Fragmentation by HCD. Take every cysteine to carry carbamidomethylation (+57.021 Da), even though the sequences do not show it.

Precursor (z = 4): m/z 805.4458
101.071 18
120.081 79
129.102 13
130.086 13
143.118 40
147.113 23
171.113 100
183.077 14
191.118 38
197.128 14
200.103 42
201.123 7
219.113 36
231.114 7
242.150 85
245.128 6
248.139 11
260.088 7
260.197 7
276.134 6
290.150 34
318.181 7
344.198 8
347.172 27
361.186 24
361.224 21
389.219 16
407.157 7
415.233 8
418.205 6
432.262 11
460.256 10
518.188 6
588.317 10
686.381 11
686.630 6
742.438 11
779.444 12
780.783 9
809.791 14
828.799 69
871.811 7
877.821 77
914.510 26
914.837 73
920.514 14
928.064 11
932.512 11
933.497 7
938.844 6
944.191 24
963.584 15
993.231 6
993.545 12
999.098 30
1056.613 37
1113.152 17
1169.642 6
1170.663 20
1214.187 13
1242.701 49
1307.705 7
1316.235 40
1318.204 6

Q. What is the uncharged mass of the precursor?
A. 3217.754 Da, calculated as (m/z − 1.00728) × 4.

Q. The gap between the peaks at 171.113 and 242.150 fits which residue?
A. The residue mass of alanine (A) is 71.037, which matches the gap of 71.037.

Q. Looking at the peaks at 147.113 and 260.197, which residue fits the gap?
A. A residue mass of 113.084, that of leucine or isoleucine (L/I), matches the observed gap of 113.084.

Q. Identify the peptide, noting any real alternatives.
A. VAAFAQFGSDLDAATQQLLSRGVRLTELLK 99%

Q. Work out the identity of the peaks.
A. y1+ at 147.11 | y2+ at 260.20 | y16++ at 928.06 | y17++ at 963.58 | y18++ at 999.10 | y19++ at 1056.61 | y20++ at 1113.15 | y20+++ at 742.44 | y21++ at 1170.66 | y21+++ at 780.78 | y22++ at 1214.19 | y22+++ at 809.79 | y23++ at 1242.70 | y23+++ at 828.80 | y24++ at 1316.24 | y24+++ at 877.82 | y25+++ at 920.51 | y26+++ at 944.19 | b2+ at 171.11 | b3+ at 242.15 | b4+ at 389.22 | b5+ at 460.26 | b6+ at 588.32 | y1-H2O+ at 129.10 | y1-NH3+ at 130.09 | y24-NH3++ at 1307.71 | a2+ at 143.12 | a4+ at 361.22 | a5+ at 432.26 | internal-AF-CO at 191.12 | internal-AQ at 200.10 | internal-LS at 201.12 | internal-AF at 219.11 | internal-QF-CO at 248.14 | internal-GSD at 260.09 | internal-QF at 276.13 | internal-AAF at 290.15 | internal-FAQ at 347.17 | internal-AAFA at 361.19 | internal-FGSD at 407.16 | imm. Q at 101.07 | imm. F at 120.08

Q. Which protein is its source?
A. ATP synthase F(1) complex subunit alpha, mitochondrial (ATP5F1A, P25705), residues 443 to 472.

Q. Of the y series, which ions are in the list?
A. y1, y2, y16, y17, y18, y19, y20, y21, y22, y23, y24, y25 and y26.

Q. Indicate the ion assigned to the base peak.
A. The peak at m/z 171.113 belongs to b2+, i.e. the first 2 residues (VA), charge 1+.